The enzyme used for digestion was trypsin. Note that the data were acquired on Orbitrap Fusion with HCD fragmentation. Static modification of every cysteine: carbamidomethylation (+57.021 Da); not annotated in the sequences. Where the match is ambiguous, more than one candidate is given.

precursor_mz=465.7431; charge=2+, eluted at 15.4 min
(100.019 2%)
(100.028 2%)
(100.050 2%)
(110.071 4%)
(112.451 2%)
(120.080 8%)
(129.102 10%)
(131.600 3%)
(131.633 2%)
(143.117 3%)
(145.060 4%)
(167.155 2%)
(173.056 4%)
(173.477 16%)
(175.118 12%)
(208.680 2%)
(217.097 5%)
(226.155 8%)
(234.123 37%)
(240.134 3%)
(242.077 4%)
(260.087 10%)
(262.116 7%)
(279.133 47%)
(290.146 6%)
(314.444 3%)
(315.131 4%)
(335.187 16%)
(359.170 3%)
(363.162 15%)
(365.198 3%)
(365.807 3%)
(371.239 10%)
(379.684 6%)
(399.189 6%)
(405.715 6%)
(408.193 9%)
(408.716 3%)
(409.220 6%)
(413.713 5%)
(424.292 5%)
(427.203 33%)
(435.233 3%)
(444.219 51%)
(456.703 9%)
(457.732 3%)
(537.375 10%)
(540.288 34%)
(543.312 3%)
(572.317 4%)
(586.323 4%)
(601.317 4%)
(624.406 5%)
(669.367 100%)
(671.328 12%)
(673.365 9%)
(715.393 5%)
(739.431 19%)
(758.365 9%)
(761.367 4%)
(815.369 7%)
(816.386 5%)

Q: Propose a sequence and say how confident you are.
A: NFPKPGDR
ID confidence: 0.99

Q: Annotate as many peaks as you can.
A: [(120.080, "Imm-F"), (175.118, "y1"), (234.123, "a2"), (262.116, "b2"), (290.146, "y2"), (335.187, "y6 2+"), (359.170, "b3"), (408.716, "y7 2+"), (444.219, "y4"), (572.317, "y5"), (669.367, "y6")]

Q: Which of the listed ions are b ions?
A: b2 and b3.

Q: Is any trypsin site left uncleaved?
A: None present.